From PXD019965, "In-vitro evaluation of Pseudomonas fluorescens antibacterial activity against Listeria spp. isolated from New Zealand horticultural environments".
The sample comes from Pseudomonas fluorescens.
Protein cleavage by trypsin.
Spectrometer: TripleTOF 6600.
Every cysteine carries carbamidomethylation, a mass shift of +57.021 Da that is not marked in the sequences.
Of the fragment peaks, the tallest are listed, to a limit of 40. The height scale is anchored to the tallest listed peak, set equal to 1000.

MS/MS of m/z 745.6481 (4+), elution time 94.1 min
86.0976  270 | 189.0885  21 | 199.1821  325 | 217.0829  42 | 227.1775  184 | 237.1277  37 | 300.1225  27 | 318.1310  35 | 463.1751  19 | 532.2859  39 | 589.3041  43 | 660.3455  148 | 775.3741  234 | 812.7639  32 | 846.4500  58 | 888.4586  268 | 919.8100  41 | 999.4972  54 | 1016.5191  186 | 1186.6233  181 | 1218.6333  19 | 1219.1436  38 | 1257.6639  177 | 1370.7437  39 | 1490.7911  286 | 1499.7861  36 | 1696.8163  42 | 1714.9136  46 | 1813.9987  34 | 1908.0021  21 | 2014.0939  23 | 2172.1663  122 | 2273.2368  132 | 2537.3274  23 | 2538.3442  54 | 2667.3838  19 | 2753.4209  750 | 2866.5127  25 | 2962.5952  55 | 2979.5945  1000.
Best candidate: LLSETYTGTSIVSKEIAGLQLDAGHFTK
Certainty: 99%
Alternative assignments: nothing close
Formula: C133H215N33O44
Calculated monoisotopic mass: 2978.5601 Da
Explained intensity: 70%
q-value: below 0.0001
Measured neutral mass: 2978.563 Da
Annotated peaks:
| m/z | ion |
|---|---|
| 532.2859 | y4 |
| 589.3041 | y5 |
| 660.3455 | y6 |
| 775.3741 | y7 |
| 888.4586 | y8 |
| 1016.5191 | y9 |
| 1186.6233 | y11 |
| 1257.6639 | y12 |
| 1370.7437 | y13 |
| 1499.7861 | y14 |
| 1714.9136 | y16 |
| 1813.9987 | y17 |
| 2014.0939 | y19 |
| 2172.1663 | y21 |
| 2273.2368 | y22 |
| 1218.6333 | y23^2 |
| 812.7639 | y23^3 |
| 2537.3274 | y24 |
| 846.4500 | y24^3 |
| 2753.4209 | y26 |
| 2866.5127 | y27 |
| 227.1775 | b2 |
| 999.4972 | y9-17 |
| 199.1821 | a2 |
| 189.0885 | int(TS) |
| 217.0829 | int(SE) |
| 318.1310 | int(SET) |
| 86.0976 | immonium L/I |
| 1219.1436 | y23^2 M+1 |
| 2538.3442 | y24 M+1 |